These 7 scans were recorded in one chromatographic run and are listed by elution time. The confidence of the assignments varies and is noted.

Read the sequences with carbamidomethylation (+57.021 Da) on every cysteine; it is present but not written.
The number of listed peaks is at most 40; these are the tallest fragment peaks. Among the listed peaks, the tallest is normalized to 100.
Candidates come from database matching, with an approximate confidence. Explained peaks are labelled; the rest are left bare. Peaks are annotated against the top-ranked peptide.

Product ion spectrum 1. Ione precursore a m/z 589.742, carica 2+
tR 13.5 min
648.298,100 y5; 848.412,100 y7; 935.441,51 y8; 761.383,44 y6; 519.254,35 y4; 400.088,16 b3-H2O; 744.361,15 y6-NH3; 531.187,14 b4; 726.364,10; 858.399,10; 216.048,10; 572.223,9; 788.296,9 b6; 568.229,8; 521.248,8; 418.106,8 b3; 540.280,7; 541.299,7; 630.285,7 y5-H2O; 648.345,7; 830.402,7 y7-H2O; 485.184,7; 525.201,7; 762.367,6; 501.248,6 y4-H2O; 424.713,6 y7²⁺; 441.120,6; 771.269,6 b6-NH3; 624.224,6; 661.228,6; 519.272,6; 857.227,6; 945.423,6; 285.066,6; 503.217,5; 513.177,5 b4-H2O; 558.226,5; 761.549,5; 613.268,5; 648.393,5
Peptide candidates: {"Y[Phospho]SSLEQSER": "99%"}
Taxon: Homo sapiens

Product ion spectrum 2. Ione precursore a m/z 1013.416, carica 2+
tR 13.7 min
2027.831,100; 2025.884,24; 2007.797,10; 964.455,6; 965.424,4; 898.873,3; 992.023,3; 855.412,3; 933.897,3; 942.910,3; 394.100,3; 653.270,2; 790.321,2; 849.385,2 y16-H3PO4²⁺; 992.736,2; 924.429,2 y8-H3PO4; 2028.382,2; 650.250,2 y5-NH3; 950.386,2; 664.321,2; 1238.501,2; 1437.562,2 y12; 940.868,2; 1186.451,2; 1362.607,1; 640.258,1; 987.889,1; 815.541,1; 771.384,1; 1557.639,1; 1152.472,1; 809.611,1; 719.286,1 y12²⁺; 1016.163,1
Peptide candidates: {"TESSPSEASQHSMQS[Phospho]PQK": "45%", "TESSPSEASQHS[Phospho]MQSPQK": "10%"}
Localization is not certain.

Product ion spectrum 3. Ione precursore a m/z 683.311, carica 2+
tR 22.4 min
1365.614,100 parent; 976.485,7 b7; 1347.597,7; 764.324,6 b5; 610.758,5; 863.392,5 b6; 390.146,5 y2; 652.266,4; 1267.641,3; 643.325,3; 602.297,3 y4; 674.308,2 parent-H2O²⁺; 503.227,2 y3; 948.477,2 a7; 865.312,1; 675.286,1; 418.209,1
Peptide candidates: {"RLNHY[Phospho]VLY[Phospho]K": "90%"}
Taxon: Homo sapiens

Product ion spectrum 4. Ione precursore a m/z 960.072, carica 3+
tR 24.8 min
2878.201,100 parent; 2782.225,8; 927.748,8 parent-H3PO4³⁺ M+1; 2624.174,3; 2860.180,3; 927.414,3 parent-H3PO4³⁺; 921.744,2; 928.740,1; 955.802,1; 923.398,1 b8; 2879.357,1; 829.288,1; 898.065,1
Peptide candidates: {"SSPHSTYYMGQSSSGGSIHS[Phospho]NLEQEK": "15%", "SSPHSTYYMGQSSSGGS[Phospho]IHSNLEQEK": "10%", "SSPHSTYYMGQSSS[Phospho]GGSIHSNLEQEK": "5%", "SSPHSTYYMGQSS[Phospho]SGGSIHSNLEQEK": "5%"}
Localization is not certain.

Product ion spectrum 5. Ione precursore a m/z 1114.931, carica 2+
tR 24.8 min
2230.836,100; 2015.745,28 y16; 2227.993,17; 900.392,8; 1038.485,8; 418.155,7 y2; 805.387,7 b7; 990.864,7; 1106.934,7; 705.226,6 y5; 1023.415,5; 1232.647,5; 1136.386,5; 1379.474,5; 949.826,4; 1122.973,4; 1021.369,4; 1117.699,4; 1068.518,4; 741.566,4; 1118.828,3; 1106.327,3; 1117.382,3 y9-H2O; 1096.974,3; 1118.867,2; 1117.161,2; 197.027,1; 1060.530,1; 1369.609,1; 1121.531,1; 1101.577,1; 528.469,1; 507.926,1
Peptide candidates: {"NVPHEDICEDSDIDGDY[Phospho]R": "60%"}

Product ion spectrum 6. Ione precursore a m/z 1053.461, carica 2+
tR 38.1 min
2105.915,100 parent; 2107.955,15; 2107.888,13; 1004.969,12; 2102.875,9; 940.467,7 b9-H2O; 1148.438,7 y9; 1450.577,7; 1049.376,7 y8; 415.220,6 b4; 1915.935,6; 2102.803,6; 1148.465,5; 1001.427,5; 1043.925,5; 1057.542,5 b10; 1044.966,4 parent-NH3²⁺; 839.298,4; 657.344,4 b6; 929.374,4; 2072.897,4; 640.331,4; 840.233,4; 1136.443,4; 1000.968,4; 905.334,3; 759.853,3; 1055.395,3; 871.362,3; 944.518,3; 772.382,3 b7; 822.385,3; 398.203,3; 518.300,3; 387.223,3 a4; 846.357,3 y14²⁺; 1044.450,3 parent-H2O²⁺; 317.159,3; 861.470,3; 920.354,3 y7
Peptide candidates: {"ISDVIEDSVVEDY[Phospho]NSVDK": "70%", "ISDVIEDSVVEDYNS[Phospho]VDK": "20%"}
Localization is not certain.
Taxon: Homo sapiens

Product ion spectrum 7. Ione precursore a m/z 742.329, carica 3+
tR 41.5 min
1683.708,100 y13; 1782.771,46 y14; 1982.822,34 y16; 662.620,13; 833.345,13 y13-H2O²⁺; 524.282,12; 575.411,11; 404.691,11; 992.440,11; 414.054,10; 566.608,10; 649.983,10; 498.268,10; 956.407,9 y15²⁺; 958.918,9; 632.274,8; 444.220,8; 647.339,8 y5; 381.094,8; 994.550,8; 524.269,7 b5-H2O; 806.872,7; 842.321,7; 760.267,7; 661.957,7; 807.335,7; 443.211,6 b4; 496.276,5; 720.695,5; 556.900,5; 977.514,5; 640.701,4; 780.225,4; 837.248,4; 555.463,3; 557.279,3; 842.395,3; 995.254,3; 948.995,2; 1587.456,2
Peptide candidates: {"ELAEVADEY[Phospho]MFSLEENKK": "65%", "ELAEVADEYMFS[Phospho]LEENKK": "20%"}
Localization is not certain.
Taxon: Homo sapiens

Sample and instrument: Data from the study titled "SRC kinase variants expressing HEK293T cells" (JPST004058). Sample source (organism): Homo sapiens. Sample details: strain: HEK293T; material: cell lysate; extract: TiO2 phosphopeptide enrichment. The peptides come from proteins digested with trypsin.